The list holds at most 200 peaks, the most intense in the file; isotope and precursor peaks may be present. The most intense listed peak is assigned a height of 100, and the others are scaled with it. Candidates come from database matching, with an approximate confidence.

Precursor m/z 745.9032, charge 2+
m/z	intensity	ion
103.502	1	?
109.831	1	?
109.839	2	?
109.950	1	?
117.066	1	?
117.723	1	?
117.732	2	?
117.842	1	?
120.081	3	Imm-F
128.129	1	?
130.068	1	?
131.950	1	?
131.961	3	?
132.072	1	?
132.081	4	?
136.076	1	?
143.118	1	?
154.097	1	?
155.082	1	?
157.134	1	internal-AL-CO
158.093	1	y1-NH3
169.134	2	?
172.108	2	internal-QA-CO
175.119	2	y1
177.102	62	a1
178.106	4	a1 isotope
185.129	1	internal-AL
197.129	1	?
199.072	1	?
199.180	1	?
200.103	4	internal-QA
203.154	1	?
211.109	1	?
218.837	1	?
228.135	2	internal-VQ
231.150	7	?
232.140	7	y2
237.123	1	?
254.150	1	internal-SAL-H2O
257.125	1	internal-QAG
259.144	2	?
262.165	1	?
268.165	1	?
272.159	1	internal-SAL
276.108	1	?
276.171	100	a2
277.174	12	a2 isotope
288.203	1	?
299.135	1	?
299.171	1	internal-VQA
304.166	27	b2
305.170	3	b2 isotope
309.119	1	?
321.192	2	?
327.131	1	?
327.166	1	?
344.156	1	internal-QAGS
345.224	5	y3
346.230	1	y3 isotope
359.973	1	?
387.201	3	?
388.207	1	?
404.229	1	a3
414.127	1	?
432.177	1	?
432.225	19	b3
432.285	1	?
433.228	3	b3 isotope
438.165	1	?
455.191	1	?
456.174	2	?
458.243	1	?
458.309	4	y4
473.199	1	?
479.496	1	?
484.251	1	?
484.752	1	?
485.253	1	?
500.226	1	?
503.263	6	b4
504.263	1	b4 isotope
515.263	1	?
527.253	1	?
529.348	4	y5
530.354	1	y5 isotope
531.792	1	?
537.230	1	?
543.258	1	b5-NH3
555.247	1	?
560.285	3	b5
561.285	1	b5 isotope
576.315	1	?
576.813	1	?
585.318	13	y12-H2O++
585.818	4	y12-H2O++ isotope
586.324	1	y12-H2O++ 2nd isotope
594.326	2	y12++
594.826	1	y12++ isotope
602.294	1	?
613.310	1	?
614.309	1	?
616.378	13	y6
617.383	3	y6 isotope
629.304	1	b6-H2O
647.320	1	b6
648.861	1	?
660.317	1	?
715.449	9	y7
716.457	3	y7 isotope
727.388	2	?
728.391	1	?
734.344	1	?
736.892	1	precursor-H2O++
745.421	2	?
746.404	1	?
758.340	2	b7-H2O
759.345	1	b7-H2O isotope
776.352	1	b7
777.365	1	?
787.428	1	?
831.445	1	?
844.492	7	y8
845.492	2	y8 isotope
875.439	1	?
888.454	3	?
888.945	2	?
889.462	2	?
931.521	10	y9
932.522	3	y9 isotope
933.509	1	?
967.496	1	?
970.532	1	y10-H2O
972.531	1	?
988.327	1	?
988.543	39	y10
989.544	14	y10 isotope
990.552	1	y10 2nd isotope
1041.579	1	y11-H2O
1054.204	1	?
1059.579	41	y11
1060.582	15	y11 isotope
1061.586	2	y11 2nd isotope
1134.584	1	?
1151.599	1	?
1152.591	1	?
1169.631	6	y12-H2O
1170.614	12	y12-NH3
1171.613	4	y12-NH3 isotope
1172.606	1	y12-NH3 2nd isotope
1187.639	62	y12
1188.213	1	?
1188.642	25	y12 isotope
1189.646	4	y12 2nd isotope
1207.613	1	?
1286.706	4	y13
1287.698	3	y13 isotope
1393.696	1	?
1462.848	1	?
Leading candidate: [+57.0215]-FVQAGSEVSALLGR
Assignment confidence: medium
Other candidates: n/a

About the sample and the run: Sample conditions: organism: Synechococcus; treatment: cyanophage infection. Digestion protease: trypsin. Instrument: Q Exactive (fragmentation by HCD).